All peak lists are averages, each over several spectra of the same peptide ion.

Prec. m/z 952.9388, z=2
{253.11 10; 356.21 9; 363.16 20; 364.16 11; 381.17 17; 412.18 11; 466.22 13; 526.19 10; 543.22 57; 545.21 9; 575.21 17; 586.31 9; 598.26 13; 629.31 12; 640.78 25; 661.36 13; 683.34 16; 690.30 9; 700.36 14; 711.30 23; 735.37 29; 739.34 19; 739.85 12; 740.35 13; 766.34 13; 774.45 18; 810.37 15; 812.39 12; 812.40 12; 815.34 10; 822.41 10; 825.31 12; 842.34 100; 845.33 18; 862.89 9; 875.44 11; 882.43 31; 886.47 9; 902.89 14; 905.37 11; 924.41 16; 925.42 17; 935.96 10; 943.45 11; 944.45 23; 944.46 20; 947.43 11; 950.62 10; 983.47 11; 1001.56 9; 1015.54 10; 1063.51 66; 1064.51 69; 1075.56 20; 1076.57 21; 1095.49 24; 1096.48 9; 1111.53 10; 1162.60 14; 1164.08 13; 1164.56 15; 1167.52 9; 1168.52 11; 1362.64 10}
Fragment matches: b8 842.34; y11 isotope 1064.51; y11 1063.51; b5 543.22; b11 1095.49; b7 711.30; y3-H2O 363.16; y7 739.34; y3 381.17; y8 810.37; int(PEAPA) 466.22; y7 isotope 740.35; b8-NH3 825.31; b5-NH3 526.19; y14 1362.64; y2 253.11; b11 isotope 1096.48
Best match: NMPEAPAMPGVAGGMIQAY
Chance of being right: 90%
Modified residues: none; Chemical formula: C82H129N21O25S3; Explained intensity: 43%

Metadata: Taxon: Zea mays. Fragmentation technique: CID.